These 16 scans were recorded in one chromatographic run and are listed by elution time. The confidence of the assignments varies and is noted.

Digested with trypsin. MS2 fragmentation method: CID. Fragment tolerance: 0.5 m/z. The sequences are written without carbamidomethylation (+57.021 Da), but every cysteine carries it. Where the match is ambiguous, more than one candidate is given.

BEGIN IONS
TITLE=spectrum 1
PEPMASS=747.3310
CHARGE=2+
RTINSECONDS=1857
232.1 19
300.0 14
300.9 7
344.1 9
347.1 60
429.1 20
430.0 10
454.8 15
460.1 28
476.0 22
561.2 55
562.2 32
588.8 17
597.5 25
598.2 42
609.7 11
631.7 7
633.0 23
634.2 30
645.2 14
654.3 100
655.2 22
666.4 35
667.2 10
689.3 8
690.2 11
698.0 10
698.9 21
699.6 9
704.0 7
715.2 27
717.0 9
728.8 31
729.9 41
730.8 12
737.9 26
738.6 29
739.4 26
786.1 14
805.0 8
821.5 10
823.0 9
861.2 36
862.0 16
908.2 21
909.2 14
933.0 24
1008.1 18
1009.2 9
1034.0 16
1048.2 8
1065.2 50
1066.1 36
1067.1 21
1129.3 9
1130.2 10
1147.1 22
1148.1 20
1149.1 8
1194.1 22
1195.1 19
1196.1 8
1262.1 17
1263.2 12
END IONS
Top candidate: DAIEGM(+15.99)N(+0.98)GQTLDGR [0.95]
Monoisotopic mass: 1492.6464 Da
Precursor error: +0.7 ppm
Bonds covered: 10 of 13
Peak labels: y2 at 232.1, b3 at 300.0, y3 at 347.1, b4 at 429.1, y4 at 460.1, y5 at 561.2, y11++ at 598.2, b6 at 633.0, y12++ at 654.3, y6 at 689.3, precursor-H2O++ at 737.9, b8 at 805.0, y8 at 861.2, y8 isotope at 862.0, b9 at 933.0, y9 at 1008.1, y9 isotope at 1009.2, b10 at 1034.0, y10-NH3 at 1048.2, y10 at 1065.2, y10 isotope at 1066.1, b11-H2O at 1129.3, b11-NH3 at 1130.2, b11 at 1147.1, y11 at 1194.1, y11 isotope at 1195.1

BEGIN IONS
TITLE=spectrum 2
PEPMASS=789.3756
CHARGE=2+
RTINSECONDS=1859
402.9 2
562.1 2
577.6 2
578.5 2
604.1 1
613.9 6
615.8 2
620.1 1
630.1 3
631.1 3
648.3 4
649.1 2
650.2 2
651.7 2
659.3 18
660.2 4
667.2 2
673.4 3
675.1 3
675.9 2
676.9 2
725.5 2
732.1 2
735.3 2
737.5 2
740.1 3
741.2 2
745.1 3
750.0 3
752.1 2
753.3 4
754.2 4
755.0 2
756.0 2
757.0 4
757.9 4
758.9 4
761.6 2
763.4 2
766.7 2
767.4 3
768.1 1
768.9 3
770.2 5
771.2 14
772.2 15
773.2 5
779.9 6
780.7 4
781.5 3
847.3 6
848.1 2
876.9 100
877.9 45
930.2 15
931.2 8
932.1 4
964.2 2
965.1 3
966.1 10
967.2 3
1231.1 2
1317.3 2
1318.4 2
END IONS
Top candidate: no peptide assigned

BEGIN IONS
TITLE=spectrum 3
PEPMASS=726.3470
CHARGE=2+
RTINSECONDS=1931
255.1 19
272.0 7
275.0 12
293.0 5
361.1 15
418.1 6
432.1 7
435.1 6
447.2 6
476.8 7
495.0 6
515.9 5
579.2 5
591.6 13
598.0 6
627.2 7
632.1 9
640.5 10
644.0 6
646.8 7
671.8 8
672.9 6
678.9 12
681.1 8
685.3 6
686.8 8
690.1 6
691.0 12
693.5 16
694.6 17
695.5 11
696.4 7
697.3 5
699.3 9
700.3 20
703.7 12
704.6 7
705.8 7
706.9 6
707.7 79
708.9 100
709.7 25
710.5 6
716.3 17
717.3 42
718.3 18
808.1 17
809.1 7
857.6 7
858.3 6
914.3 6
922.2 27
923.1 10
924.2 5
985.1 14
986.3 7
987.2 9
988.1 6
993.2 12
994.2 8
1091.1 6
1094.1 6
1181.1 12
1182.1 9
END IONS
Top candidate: GNVSTANN(+0.98)GGFASVR [0.95]
Monoisotopic mass: 1450.6801 Da
Precursor error: -0.4 ppm
Bonds covered: 8 of 14
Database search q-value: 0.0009
Peak labels: y3 at 361.1, y4 at 432.1, y5 at 579.2, y13++ at 640.5, b7 at 644.0, precursor-H2O++ at 717.3, y8 at 808.1, y8 isotope at 809.1, y9 at 922.2, y9 isotope at 923.1, y10 at 993.2, y10 isotope at 994.2, b12 at 1091.1, y12 at 1181.1, y12 isotope at 1182.1

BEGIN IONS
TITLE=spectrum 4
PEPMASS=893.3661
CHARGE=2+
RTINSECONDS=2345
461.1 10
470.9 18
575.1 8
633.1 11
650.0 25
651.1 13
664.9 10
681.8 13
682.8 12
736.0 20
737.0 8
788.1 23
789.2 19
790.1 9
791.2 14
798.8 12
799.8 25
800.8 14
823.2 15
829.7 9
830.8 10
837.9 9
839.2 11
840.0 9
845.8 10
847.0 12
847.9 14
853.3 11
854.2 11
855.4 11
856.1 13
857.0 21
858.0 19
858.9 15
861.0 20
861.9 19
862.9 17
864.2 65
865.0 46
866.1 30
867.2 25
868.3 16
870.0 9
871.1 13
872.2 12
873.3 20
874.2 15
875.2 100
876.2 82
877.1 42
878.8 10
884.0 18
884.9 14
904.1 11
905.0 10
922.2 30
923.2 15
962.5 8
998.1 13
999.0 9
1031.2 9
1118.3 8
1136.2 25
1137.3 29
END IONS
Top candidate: EPYSTSASVDVDCNANG [0.45]
Peak labels: y6 at 650.0, y6 isotope at 651.1, b7 at 736.0, b7 isotope at 737.0, b8 at 823.2, y8 at 864.2, y8 isotope at 865.0, b9 at 922.2, b9 isotope at 923.2, b11-H2O at 1118.3, b11 at 1136.2

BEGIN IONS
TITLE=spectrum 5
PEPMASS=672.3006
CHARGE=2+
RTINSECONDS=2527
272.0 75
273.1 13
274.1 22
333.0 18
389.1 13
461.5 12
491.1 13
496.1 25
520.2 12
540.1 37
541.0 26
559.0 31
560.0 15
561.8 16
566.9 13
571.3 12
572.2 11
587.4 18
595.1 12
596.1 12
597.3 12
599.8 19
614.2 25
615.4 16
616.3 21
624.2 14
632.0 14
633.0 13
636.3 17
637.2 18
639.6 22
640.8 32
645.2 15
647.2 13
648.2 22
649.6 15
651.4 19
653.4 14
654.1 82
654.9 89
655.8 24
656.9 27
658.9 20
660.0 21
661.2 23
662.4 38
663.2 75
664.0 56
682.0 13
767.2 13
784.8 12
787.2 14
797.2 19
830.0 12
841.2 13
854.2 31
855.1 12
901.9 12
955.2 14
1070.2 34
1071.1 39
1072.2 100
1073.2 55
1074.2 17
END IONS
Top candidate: LCDTGN(+0.98)SVYWK [0.98]
Monoisotopic mass: 1342.5864 Da
Precursor error: +0.2 ppm
Bonds covered: 8 of 10
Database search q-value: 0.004
Peak labels: b2 at 274.1, y2 at 333.0, b3 at 389.1, y3 at 496.1, y4 at 595.1, b6 at 662.4, precursor-H2O++ at 663.2, y6 at 797.2, y7 at 854.2, y7 isotope at 855.1, y8 at 955.2, y9 at 1070.2

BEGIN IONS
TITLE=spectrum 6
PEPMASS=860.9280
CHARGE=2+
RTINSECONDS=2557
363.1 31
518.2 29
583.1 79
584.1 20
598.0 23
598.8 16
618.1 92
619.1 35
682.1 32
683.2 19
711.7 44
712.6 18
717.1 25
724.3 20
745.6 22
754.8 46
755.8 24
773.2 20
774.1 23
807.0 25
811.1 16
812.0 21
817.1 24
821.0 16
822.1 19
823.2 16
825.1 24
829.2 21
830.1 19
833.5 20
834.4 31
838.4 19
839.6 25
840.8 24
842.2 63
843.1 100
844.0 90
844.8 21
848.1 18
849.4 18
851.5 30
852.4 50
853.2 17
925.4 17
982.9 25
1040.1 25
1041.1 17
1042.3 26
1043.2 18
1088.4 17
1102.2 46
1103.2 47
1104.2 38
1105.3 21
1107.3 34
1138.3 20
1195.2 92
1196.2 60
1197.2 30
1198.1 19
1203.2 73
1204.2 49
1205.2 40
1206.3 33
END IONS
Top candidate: SWAAVYSTHVPTGSTR picked at isotope +1 [0.50]
Peak labels: y3 at 363.1, y6 at 618.1, y6 isotope at 619.1, y7 at 717.1, b8-H2O at 848.1, precursor-H2O++ at 851.5, y10 at 1042.3, y10 isotope at 1043.2, b10 at 1102.2

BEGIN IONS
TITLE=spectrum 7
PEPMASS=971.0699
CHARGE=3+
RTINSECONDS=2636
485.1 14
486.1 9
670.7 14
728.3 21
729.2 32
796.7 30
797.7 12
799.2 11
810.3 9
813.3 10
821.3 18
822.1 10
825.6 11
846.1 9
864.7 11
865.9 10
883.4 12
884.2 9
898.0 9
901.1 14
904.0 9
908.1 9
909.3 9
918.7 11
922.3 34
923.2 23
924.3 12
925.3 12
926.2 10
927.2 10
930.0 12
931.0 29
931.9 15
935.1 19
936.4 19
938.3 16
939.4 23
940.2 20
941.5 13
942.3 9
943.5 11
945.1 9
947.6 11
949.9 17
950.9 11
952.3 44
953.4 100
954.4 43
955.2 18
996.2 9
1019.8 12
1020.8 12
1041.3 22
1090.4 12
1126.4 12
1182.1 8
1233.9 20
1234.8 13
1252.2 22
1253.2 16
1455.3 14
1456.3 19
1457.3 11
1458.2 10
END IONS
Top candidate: SDGGGASEAVDEAN(+0.98)GHLTCGCPNIAYCK [0.55] or SDGGGASEAVDEANGHLTCGCPN(+0.98)IAYCK [0.05]
Peak labels for the first candidate: b16++ at 728.3, y12++ at 729.2, b10-H2O at 813.3, y15++ at 883.4, y18++ at 1041.3, y19++ at 1090.4, y20++ at 1126.4

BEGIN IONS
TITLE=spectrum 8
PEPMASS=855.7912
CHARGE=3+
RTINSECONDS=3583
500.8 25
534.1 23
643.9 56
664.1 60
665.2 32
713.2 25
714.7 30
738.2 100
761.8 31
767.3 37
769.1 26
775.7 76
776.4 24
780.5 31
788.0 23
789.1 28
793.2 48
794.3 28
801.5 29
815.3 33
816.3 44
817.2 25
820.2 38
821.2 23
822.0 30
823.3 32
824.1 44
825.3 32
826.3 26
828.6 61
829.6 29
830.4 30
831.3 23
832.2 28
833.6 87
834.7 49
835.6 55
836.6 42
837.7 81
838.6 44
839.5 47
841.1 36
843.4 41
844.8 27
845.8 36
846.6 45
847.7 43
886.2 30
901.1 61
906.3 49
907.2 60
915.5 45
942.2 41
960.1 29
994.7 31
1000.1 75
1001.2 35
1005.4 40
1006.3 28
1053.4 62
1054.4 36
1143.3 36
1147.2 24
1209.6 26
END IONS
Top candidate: ESNKPYGAICASPALVLEPHGLLK picked at isotope +1 [0.90]
Monoisotopic mass: 2563.3468 Da
Bonds covered: 9 of 23
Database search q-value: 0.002
Peak labels: y12++ at 643.9, y6 at 664.1, y6 isotope at 665.2, b22+++ at 769.1, b7 or y7-NH3 at 776.4, b15++ at 780.5, y7 at 793.2, y7 isotope at 794.3, y8 at 906.3, b9 at 960.1, y9 at 1005.4, y9 isotope at 1006.3, y20++ at 1053.4, b23++ at 1209.6

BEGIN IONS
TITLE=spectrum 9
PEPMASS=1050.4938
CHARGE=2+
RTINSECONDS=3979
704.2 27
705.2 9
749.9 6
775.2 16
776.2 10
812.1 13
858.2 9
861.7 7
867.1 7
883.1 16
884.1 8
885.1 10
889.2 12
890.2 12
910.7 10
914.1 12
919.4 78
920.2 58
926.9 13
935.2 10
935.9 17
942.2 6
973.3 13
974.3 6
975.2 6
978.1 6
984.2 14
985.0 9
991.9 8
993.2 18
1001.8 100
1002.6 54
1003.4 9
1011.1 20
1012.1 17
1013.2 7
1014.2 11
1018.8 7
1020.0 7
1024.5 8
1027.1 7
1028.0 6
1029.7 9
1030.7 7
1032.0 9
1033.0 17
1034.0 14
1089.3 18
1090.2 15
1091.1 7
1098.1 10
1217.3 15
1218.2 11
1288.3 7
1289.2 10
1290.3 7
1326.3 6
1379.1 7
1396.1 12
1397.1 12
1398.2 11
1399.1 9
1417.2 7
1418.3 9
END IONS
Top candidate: FDPCYEAGASLNAPDVVFK [0.65]
Peak labels: y6 at 704.2, y6 isotope at 705.2, y7 at 775.2, y7 isotope at 776.2, b6 at 812.1, b7 at 883.1, b7 isotope at 884.1, y8 at 889.2, y17++ at 919.4, b9-H2O at 993.2, b9 at 1011.1, y10 at 1089.3, y10 isotope at 1090.2, b10 at 1098.1, y12 at 1217.3, y12 isotope at 1218.2, y13 at 1288.3, b13 at 1396.1, b13 isotope at 1397.1

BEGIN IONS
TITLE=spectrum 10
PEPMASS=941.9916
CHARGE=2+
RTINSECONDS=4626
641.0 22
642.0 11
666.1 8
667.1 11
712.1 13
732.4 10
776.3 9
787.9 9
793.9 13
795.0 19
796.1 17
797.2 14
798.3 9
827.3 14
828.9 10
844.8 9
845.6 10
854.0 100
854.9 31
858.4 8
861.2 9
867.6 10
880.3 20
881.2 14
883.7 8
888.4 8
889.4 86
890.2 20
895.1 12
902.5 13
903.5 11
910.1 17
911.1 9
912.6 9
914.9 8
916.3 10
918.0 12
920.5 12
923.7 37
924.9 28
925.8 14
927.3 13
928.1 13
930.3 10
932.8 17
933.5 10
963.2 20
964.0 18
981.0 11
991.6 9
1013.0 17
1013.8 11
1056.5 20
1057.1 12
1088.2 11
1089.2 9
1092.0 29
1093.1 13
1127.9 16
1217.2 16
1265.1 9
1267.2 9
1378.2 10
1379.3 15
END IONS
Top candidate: LINEPVEGEGNLLSQLAS [0.70]
Peak labels: y8 at 845.6, y9 at 902.5

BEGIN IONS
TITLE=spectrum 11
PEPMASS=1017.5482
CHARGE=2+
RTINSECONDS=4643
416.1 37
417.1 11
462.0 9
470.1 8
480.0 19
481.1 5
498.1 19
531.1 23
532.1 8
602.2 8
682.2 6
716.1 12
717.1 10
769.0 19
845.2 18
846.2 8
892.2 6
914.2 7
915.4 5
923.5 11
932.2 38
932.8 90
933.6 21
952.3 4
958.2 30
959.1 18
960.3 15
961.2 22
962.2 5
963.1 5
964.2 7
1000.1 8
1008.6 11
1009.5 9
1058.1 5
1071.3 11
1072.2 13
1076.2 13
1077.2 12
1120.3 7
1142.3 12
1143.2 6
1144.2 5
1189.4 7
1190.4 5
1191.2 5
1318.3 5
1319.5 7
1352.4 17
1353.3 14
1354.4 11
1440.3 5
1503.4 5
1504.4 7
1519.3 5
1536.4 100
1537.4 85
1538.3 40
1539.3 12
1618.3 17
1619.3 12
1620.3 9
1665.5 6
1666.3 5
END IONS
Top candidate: IGPTEPSPLAILENAN(+0.98)GLAR [0.95]
Monoisotopic mass: 2033.0793 Da
Precursor error: +1.2 ppm
Bonds covered: 13 of 19
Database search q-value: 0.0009
Peak labels: y4 at 416.1, y4 isotope at 417.1, a5 at 470.1, b5-H2O at 480.0, b5-H2O isotope at 481.1, b5 at 498.1, y5 at 531.1, y5 isotope at 532.1, y6 at 602.2, b7 at 682.2, y7 at 716.1, y15++ at 769.0, y8 at 845.2, y8 isotope at 846.2, b9 at 892.2, y18-H2O++ at 923.5, y18++ at 932.8, y9 at 958.2, y9 isotope at 959.1, y19++ at 961.2, b10 at 963.1, precursor-H2O++ at 1008.6, b11-H2O at 1058.1, y10 at 1071.3, b11 at 1076.2, y11 at 1142.3, y11 isotope at 1143.2, b12 at 1189.4, b12 isotope at 1190.4, b13 at 1318.3, y13 at 1352.4, y13 isotope at 1353.3, b15 at 1503.4, y15 at 1536.4, y15 isotope at 1537.4, y16 at 1665.5, y16 isotope at 1666.3

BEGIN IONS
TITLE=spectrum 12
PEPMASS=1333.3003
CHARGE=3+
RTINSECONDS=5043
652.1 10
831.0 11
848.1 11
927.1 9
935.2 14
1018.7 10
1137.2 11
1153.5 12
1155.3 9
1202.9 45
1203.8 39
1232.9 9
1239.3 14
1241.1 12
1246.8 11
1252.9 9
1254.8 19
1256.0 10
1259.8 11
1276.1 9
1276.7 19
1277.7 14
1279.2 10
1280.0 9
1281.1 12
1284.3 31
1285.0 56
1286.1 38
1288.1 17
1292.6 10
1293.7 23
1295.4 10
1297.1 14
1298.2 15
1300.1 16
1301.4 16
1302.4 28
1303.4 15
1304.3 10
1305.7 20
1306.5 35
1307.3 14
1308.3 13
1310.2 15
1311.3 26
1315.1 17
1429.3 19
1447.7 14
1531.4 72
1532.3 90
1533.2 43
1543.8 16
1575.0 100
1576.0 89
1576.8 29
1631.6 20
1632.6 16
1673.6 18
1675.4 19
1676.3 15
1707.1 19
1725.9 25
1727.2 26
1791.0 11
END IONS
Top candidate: AAFQETSLSPANLVYPLFIHEGEEDTPIGAM(+15.99)PGCYR picked at isotope +1 [0.90]
Monoisotopic mass: 3995.8710 Da
Bonds covered: 8 of 35
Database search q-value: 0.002
Peak labels: y5 at 652.1, y21++ at 1202.9, y22++ at 1285.0, y25++ at 1447.7, y27++ at 1531.4, y28++ at 1575.0, b31++ at 1673.6, y30++ at 1675.4, y31++ at 1725.9

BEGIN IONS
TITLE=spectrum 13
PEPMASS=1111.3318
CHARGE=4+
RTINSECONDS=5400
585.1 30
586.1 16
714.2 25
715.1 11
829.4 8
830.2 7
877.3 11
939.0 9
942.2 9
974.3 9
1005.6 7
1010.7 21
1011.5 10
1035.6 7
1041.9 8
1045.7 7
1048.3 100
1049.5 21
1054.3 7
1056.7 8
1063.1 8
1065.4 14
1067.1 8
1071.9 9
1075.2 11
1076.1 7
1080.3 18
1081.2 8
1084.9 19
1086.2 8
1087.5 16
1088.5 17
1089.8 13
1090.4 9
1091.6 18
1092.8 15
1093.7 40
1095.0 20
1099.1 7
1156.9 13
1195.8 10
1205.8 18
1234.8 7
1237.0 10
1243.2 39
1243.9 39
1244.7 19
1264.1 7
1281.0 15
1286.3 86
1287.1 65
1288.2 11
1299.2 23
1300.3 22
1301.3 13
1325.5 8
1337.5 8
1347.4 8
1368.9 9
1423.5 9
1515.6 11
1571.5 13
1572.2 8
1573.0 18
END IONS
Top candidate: none found

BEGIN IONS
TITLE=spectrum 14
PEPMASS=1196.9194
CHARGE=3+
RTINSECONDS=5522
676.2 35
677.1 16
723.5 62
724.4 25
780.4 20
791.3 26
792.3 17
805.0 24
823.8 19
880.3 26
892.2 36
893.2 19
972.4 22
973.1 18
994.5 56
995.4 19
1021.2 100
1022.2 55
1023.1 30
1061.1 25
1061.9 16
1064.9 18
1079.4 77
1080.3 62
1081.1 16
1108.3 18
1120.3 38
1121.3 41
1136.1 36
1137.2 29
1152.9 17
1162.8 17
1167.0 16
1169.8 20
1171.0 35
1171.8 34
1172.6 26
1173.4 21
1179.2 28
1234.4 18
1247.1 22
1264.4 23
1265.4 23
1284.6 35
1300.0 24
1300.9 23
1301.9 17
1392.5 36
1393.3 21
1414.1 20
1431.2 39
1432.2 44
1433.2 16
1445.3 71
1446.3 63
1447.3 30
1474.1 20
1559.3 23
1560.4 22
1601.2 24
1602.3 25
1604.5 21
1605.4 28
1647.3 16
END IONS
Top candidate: SYNYNYGQAGEALGLDLLSNPDLVETDPVVSFK [0.99]
Monoisotopic mass: 3587.7308 Da
Precursor error: +1.6 ppm
Bonds covered: 19 of 32
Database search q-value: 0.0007
Peak labels: y6 at 676.2, y6 isotope at 677.1, y14++ at 780.4, y7 at 791.3, y7 isotope at 792.3, b6 at 805.0, y15++ at 823.8, y16++ at 880.3, y8 at 892.2, y8 isotope at 893.2, b8-NH3 at 973.1, y18++ at 994.5, y9 at 1021.2, y9 isotope at 1022.2, b9 at 1061.1, b9 isotope at 1061.9, y20++ at 1079.4, y10 at 1120.3, b21++ at 1121.3, y21++ at 1136.1, b11 at 1247.1, y24++ at 1264.4, b24++ at 1284.6, y25++ at 1300.0, y27++ at 1392.5, y13 at 1445.3, y13 isotope at 1446.3, y28++ at 1474.1, b30++ at 1604.5

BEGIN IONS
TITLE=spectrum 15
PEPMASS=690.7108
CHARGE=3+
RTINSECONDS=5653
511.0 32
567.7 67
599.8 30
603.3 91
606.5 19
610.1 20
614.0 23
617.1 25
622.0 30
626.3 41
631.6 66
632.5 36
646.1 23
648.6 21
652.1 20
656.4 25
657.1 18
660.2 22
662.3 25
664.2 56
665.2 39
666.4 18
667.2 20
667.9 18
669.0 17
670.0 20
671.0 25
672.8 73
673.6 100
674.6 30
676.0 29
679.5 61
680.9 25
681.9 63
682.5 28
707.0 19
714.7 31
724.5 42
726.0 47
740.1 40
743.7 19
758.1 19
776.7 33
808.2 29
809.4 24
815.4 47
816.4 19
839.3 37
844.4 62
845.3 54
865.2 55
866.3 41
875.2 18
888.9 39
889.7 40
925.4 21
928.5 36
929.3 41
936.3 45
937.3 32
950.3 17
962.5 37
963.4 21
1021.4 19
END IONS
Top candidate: GGPVAANINNLLAGWTQVFK [0.90]
Monoisotopic mass: 2069.1058 Da
Precursor error: +2.3 ppm
Bonds covered: 7 of 19
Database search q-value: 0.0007
Peak labels: b11++ at 511.0, b12++ at 567.7, b13++ at 603.3, b14++ at 631.6, b8-H2O at 662.3, y6 at 808.2, b17++ at 839.3, y7 at 865.2, b18++ at 888.9, y8 at 936.3, y8 isotope at 937.3, b19++ at 962.5, b11 at 1021.4

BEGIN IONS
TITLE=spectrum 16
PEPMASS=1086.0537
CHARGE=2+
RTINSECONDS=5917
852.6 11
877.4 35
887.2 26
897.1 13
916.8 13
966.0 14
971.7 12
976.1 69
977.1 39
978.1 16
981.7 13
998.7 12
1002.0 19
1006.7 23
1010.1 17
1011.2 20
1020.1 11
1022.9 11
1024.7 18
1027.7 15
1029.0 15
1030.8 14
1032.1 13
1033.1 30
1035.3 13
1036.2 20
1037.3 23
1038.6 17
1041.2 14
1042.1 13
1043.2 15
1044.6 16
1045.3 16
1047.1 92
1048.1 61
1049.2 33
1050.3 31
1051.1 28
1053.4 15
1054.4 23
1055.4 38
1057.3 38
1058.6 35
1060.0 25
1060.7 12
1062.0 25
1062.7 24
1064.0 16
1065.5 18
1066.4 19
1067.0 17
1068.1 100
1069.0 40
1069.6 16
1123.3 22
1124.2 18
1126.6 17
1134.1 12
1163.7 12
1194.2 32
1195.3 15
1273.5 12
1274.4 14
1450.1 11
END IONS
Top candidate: no peptide assigned